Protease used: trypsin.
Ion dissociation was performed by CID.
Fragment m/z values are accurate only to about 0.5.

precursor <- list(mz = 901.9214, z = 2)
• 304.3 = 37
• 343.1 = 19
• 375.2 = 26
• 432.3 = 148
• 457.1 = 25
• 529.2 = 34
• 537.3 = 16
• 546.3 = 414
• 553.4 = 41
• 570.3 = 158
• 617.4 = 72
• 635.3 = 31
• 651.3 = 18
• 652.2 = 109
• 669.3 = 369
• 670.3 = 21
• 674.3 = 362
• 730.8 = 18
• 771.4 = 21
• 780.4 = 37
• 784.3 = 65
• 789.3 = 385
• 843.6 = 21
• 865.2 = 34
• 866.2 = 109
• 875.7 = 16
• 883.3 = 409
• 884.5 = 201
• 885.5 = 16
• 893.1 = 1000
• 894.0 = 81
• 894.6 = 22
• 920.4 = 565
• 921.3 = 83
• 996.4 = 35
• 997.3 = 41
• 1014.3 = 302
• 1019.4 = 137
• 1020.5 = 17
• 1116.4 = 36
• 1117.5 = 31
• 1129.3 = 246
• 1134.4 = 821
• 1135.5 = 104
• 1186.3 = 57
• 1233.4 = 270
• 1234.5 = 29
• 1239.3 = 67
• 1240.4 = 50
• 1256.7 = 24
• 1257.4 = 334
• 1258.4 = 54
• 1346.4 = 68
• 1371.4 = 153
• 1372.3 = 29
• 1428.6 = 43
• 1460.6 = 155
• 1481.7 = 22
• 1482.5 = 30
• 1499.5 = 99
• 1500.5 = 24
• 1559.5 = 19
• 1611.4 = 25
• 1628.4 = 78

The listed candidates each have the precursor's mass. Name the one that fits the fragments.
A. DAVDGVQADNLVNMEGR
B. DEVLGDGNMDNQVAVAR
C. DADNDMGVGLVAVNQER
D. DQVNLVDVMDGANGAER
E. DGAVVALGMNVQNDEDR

Answer: D

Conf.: high
Assignments:
m/z 304.3: y2
m/z 343.1: b3
m/z 375.2: y3
m/z 432.3: y4
m/z 457.1: b4
m/z 529.2: y5-NH3
m/z 546.3: y5
m/z 553.4: b5-NH3
m/z 570.3: b5
m/z 651.3: b6-H2O
m/z 652.2: b6-NH3
m/z 669.3: b6
m/z 670.3: b6 isotope
m/z 674.3: y7
m/z 780.4: y15++
m/z 784.3: b7
m/z 789.3: y8
m/z 865.2: b8-H2O
m/z 866.2: b8-NH3
m/z 883.3: b8
m/z 884.5: b8 isotope
m/z 893.1: precursor-H2O++
m/z 920.4: y9
m/z 921.3: y9 isotope
m/z 996.4: b9-H2O
m/z 997.3: b9-NH3
m/z 1014.3: b9
m/z 1019.4: y10
m/z 1020.5: y10 isotope
m/z 1116.4: y11-H2O
m/z 1129.3: b10
m/z 1134.4: y11
m/z 1135.5: y11 isotope
m/z 1186.3: b11
m/z 1233.4: y12
m/z 1234.5: y12 isotope
m/z 1239.3: b12-H2O
m/z 1257.4: b12
m/z 1258.4: b12 isotope
m/z 1346.4: y13
m/z 1371.4: b13
m/z 1372.3: b13 isotope
m/z 1428.6: b14
m/z 1460.6: y14
m/z 1481.7: b15-H2O
m/z 1482.5: b15-NH3
m/z 1499.5: b15
m/z 1500.5: b15 isotope